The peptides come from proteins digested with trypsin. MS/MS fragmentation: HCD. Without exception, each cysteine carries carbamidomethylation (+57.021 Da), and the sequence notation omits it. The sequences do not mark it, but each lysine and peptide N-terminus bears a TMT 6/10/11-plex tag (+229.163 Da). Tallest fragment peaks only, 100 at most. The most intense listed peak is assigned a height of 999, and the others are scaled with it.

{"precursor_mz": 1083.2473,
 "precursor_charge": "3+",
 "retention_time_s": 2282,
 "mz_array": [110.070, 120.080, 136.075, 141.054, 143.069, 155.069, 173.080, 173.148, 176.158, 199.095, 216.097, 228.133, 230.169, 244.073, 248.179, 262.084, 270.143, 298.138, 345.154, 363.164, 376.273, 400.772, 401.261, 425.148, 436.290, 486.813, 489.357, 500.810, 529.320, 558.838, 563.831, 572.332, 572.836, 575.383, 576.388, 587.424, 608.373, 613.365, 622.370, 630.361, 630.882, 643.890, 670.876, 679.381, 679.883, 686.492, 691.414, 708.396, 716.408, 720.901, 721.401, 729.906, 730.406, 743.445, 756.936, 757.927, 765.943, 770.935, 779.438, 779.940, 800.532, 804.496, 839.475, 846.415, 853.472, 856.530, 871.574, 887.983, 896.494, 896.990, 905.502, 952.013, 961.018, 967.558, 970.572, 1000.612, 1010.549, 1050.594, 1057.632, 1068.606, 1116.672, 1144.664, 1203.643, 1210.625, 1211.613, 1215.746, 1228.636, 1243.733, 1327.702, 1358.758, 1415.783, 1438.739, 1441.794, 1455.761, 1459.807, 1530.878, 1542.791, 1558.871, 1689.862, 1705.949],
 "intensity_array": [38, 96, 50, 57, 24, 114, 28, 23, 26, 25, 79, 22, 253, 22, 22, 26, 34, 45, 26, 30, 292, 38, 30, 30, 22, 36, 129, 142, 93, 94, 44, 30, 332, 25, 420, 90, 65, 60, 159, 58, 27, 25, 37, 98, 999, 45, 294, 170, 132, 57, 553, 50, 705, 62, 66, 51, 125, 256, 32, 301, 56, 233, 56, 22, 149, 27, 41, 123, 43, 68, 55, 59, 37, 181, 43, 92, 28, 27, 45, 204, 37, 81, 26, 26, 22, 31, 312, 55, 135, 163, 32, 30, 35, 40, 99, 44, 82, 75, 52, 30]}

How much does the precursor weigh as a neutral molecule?
M = (m/z − 1.00728) × 3 = 3246.720 Da.

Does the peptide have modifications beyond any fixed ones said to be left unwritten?
Negative.

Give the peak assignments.
376.273	y1
489.357	y2
576.388	y3
691.414	y4
804.496	y5
967.558	y6
1068.606	y7
1228.636	y8
1327.702	y9
1455.761	y10
1542.791	y11
1689.862	y12
587.424	b1
686.492	b2
800.532	b3
400.772	b3^2+
871.574	b4
436.290	b4^2+
1000.612	b5
500.810	b5^2+
1057.632	b6
529.320	b6^2+
1144.664	b7
572.836	b7^2+
1243.733	b8
622.370	b8^2+
1358.758	b9
679.883	b9^2+
1459.807	b10
730.406	b10^2+
1558.871	b11
779.940	b11^2+
1705.949	b12
853.472	b12^2+
896.990	b13^2+
961.018	b14^2+
1010.549	b15^2+
1050.594	y7-H2O
1210.625	y8-H2O
1211.613	y8-NH3
1438.739	y10-NH3
563.831	b7-H2O^2+
613.365	b8-H2O^2+
670.876	b9-H2O^2+
1441.794	b10-H2O
721.401	b10-H2O^2+
770.935	b11-H2O^2+
887.983	b13-H2O^2+
952.013	b14-H2O^2+
1116.672	a7
1530.878	a11
216.097	internal-SQ
228.133	internal-QV
244.073	internal-CT-H2O
262.084	internal-CT
345.154	internal-FSQ-H2O
363.164	internal-FSQ
425.148	internal-CTY
120.080	immonium F
136.075	immonium Y
230.169	tag ion

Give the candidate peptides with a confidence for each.
KVNAEGSVDTVFSQVCTYLDSLK, 99%